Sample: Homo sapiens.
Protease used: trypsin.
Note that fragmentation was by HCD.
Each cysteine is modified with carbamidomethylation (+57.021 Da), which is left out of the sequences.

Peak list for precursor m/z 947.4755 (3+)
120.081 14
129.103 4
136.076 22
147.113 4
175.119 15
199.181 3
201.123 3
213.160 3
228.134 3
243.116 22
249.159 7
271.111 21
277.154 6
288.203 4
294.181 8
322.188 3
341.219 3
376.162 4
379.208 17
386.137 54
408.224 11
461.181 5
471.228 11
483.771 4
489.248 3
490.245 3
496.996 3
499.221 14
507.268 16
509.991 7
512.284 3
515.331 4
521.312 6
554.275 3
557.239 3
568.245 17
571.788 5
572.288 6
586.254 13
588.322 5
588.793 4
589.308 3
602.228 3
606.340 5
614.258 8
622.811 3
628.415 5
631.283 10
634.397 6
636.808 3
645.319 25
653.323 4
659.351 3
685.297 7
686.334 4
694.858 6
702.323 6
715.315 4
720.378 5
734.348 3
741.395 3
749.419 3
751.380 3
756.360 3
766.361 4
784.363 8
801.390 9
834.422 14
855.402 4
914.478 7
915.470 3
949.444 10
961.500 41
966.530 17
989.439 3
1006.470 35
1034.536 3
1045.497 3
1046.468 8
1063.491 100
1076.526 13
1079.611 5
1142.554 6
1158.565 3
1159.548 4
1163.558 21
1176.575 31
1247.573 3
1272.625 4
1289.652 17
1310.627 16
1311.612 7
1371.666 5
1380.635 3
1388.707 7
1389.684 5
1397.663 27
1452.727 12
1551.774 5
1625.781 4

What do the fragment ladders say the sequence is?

Charge 3+ and m/z 947.4755 put the neutral mass of the precursor at 2839.405 Da.

y series (read from the C-terminus; start 19.018, water plus a proton):
y1 175.119: +156.101 = R
y2 322.188: +147.069 = F
y3 379.208: +57.020 = G
y4 507.268: +128.060 = Q
y5 606.340: +99.072 = V
y6 720.378: +114.038 = N
y7 834.422: +114.044 = N
y8 949.444: +115.022 = D
y9 1006.470: +57.026 = G
y10 1063.491: +57.021 = G
y11 1176.575: +113.084 = L/I
y13 1452.727: +276.152 = tentatively L/I + Y, order unknown
Beyond the last y ion, up to the whole peptide (MH+): 1387.68 = an open gap

b series, reading in from the N-terminus, initial value a proton (1.007):
b ion 461.181: +460.174 = an open gap
b ion 631.283: +170.102 = tentatively A + V, or G + L/I, order unknown
b ion 702.323: +71.040 = A
b ion 801.390: +99.067 = V
b ion 914.478: +113.088 = L/I
b ion 1142.554: +228.076 = tentatively M + P, or N + N, order unknown
b ion 1388.707: +246.153 = tentatively F + V, order unknown
b ion 1551.774: +163.067 = Y

Given the precursor mass, the b ion at 1551.774 and the y ion at 1176.575 break bonds that are 113.07 apart: L/I

That gives [460.174][170.102]AVL[228.076][246.153]YLLGGDNNVQGFR; these steps do not settle the rest. L = Leu or Ile.

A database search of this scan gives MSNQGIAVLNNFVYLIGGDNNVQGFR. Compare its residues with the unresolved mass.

460.174 = MSNQ (calculated 460.174)
170.102 = GI (calculated 170.106)
228.076 = NN (calculated 228.086)
246.153 = FV (calculated 246.137)
Whole peptide: calculated 2839.408 Da, measured 2839.405.

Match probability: 0.99
Identified fragments: immonium F at 120.081; immonium Y at 136.076; y1 at 175.119; int VL at 213.160; int LN at 228.134; int YL-28 at 249.159; int YL at 277.154; y2 at 322.188; int GIAV at 341.219; int NNF at 376.162; y3 at 379.208; b4 at 461.181; int LNNF at 489.248; y4-17 at 490.245; y4 at 507.268; y11^2+ at 588.793; y5-17 at 589.308; y5 at 606.340; b6-17 at 614.258; b6 at 631.283; b7-17 at 685.297; b7 at 702.323; y6 at 720.378; b8-17 at 784.363; b8 at 801.390; y7 at 834.422; b9 at 914.478; y8 at 949.444; y9-17 at 989.439; y9 at 1006.470; y10-17 at 1046.468; y10 at 1063.491; b11 at 1142.554; y11-18 at 1158.565; y11-17 at 1159.548; y11 at 1176.575; b13-17 at 1371.666; b13 at 1388.707; y13 at 1452.727; b14 at 1551.774